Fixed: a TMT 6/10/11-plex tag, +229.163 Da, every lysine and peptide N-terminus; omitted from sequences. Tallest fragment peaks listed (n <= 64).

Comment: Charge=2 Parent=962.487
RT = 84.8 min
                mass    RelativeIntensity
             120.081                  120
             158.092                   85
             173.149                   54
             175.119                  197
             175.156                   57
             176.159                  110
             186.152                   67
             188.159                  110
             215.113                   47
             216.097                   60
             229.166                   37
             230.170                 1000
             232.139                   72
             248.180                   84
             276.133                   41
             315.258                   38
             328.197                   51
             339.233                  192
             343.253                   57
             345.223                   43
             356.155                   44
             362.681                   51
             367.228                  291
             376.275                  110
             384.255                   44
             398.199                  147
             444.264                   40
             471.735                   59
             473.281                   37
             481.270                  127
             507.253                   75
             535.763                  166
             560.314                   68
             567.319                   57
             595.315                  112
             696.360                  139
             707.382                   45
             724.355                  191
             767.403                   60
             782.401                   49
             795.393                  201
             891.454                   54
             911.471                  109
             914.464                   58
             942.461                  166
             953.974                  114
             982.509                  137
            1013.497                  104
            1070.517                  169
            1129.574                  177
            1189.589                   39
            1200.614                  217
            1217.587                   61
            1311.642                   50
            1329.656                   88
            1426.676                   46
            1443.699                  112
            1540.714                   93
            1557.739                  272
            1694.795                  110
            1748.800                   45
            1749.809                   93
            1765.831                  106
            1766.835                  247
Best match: HNNEAFAGFFSQIGR (99%)
Monoisotopic mass: 1922.9590 Da
Bonds covered: 14 of 14
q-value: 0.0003
Source protein: Protein NipSnap (Nipsnap, Q9VXK0)
Residues: 202-216
Protein's organism: Drosophila melanogaster
Measured neutral mass: 1922.959 Da
Fragment assignments: 230.170 [cleaved tag] | 367.228 [b1] | 1557.739 [y14] | 1200.614 [y11] | 795.393 [b5] | 175.119 [y1] | 339.233 [a1] | 724.355 [b4] | 1129.574 [y10] | 1070.517 [b8] | 942.461 [b6] | 535.763 [b8++] | 696.360 [a4] | 982.509 [y9] | 481.270 [b2] | 120.081 [imm. F] | 953.974 [precursor-NH3++] | 1443.699 [y13] | 595.315 [b3] | 911.471 [y8] | 1013.497 [b7] | 1540.714 [y14-NH3] | 1329.656 [y12] | 158.092 [y1-NH3] | 507.253 [b7++] | 232.139 [y2] | 560.314 [y5] | 1217.587 [b9] | 767.403 [a5] | 216.097 [int(SQ)] | 914.464 [a6] | 567.319 [a3] | 328.197 [y3-NH3] | 1311.642 [y12-H2O] | 215.113 [y2-NH3] | 1426.676 [y13-NH3] | 707.382 [y6] | 345.223 [y3] | 276.133 [int(FAG)] | 1189.589 [a9] | 473.281 [y4]

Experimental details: Sampled organism(s): Drosophila melanogaster. The sample: run type: fraction series; strain: w1118; material: thorax (skeletal muscle), male; mixed conditions: age 1 week and 8 weeks; fraction: 3. The digesting enzyme was trypsin. Instrument: Orbitrap Fusion (fragmentation by HCD).